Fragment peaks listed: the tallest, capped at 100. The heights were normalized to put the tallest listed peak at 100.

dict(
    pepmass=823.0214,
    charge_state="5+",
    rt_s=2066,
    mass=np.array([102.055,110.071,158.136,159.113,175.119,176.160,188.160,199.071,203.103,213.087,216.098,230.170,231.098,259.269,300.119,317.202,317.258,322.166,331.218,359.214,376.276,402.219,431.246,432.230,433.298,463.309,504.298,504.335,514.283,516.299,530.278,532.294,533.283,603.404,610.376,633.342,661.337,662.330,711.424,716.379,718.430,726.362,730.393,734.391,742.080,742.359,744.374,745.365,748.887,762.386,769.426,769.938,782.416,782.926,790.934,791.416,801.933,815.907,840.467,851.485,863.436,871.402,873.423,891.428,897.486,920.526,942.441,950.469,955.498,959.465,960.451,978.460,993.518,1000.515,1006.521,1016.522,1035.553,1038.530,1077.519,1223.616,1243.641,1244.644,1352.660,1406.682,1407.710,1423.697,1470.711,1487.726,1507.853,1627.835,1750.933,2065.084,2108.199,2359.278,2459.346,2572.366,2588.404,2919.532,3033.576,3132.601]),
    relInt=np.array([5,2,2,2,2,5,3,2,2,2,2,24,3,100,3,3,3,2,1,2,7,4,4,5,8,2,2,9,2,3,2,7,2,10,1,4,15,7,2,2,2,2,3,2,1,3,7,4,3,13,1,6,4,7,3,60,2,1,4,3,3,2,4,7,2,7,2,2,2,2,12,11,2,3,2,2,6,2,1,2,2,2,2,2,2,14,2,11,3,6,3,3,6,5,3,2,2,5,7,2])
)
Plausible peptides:
1. [TMT6plex]-SNTETESVNTETQTHNK[TMT6plex]ENK[TMT6plex]N[Deamidated]DTTDVAGK[TMT6plex] isolated at M+1	outside chance
2. [TMT6plex]-SNTETESVN[Deamidated]TETQTHNK[TMT6plex]ENK[TMT6plex]N[Deamidated]DTTDVAGK[TMT6plex]	outside chance
3. [TMT6plex]-SNTETESVNTETQTHN[Deamidated]K[TMT6plex]ENK[TMT6plex]N[Deamidated]DTTDVAGK[TMT6plex]	outside chance
4. [TMT6plex]-SNTETESVN[Deamidated]TETQTHNK[TMT6plex]EN[Deamidated]K[TMT6plex]NDTTDVAGK[TMT6plex]	outside chance
Annotated peaks (top candidate): immonium E (102.055), immonium H (110.071), tag ion (230.170), b1 (317.202), y1 (376.276), b2 (431.246), y2 (433.298), a3 (504.298), y3 (504.335), b3-H2O (514.283), b3 (532.294), y4 (603.404), a4 (633.342), b4 (661.337), internal ENK[TMT6plex]N[Deamidated] (716.379), y5 (718.430), a5 (734.391), b5-H2O (744.374), b5-NH3 (745.365), b5 (762.386), a6 (863.436), b6-H2O (873.423), b6 (891.428), y7 (920.526), a7 (950.469), b7-H2O (960.451), b7 (978.460), y8 (1035.553), b8 (1077.519), y10 (1507.853), y12 (1750.933), y13 (2108.199), y15 (2359.278), y17 (2588.404), y20 (2919.532), y21 (3033.576)

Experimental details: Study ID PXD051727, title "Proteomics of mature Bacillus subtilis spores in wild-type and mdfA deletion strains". The sample derives from Bacillus subtilis PY79. Conditions of this sample: strain: PY79; material: mature spores; extract: high pH reversed-phase peptide fraction; fraction: 2. The protease used was trypsin. Spectra from Orbitrap Fusion.